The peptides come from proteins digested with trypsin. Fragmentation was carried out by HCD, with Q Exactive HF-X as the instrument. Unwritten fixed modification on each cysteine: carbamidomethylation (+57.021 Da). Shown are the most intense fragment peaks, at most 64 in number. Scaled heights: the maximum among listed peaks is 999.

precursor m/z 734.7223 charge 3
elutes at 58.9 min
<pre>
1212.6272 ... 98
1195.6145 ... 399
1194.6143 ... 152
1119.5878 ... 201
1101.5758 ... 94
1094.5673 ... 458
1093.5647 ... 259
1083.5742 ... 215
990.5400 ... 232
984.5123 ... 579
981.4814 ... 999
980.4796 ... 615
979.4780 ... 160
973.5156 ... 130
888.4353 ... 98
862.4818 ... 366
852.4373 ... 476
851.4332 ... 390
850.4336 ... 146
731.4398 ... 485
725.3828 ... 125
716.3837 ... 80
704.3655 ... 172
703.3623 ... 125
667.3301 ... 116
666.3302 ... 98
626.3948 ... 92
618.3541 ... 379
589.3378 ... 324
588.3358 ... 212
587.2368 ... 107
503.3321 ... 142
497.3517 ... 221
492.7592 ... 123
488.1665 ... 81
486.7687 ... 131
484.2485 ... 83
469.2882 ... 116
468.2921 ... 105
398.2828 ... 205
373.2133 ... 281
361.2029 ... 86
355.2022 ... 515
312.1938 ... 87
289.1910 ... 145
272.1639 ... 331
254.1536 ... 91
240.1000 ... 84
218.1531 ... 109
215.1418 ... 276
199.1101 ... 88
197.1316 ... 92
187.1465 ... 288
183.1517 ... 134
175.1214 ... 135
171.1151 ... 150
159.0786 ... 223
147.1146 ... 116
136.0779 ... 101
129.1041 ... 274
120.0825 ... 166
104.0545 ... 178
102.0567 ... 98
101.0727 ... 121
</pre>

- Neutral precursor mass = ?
  Take the m/z, subtract 1.00728, multiply what remains by 3, and you get 2201.145 Da.

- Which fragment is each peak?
  147.1146  y1
218.1531  y2
289.1910  y3
618.3541  y6
731.4398  y7
862.4818  y8
990.5400  y9
1119.5878  y10
398.2828  b4
497.3517  b5
626.3948  b6
984.5123  b9
492.7592  b9++
1083.5742  b10
1212.6272  b11
850.4336  b15++
129.1041  y1-H2O
272.1639  y3-NH3
973.5156  y9-NH3
486.7687  y9-H2O++
1101.5758  y10-H2O
484.2485  b9-NH3++
1194.6143  b11-H2O
488.1665  int(EEND)
101.0727  immonium Q
102.0567  immonium E
104.0545  immonium M

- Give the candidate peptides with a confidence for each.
  KVAVVEENDVQ[Deamidated]QMIDTLAAK (99%)

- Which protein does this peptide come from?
  Aldehyde-alcohol dehydrogenase (adhE, A0AAW9JXB7, Carnobacterium maltaromaticum), residues 9 to 28.

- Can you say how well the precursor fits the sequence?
  Using the theoretical m/z of 734.7156, one obtains an error of +9.1 ppm.